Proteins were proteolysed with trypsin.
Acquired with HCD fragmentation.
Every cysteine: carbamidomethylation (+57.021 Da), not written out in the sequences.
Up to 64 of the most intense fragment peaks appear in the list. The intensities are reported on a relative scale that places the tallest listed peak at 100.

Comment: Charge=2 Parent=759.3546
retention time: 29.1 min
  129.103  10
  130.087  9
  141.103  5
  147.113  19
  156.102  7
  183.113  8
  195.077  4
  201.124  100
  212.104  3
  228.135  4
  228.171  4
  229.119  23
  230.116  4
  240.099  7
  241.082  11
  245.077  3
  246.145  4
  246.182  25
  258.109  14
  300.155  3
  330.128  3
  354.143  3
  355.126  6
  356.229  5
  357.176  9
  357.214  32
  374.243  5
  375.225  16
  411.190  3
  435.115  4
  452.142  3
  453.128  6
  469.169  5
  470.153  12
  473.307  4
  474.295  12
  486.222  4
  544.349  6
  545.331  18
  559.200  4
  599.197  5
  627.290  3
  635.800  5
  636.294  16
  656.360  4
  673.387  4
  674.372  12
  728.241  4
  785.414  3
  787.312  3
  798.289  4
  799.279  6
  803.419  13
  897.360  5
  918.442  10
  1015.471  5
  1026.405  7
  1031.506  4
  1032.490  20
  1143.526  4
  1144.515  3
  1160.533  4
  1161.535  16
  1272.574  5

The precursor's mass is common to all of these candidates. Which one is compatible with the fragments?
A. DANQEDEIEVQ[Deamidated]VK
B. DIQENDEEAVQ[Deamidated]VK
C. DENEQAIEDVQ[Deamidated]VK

(B)
Ion matches (b and y): 4 for A, 13 for B and 5 for C.

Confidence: very high
Identified fragments:
201.124	a2
357.214	y3-18
246.182	y2
229.119	b2
1032.490	y9
147.113	y1
545.331	y5
636.294	y11-18^2
375.225	y3
1161.535	y10
258.109	internal QE
803.419	y7
674.372	y6
474.295	y4
918.442	y8
129.103	y1-18
357.176	b3
130.087	y1-17
1026.405	b9-18
240.099	internal QE-18
1015.471	y9-17
1272.574	y11-17
656.360	y6-18
486.222	b4
228.171	y2-18
230.116	internal QE-28
1143.526	y10-18
785.414	y7-18
1144.515	y10-17
245.077	internal DE
300.155	internal EAV
330.128	internal EEA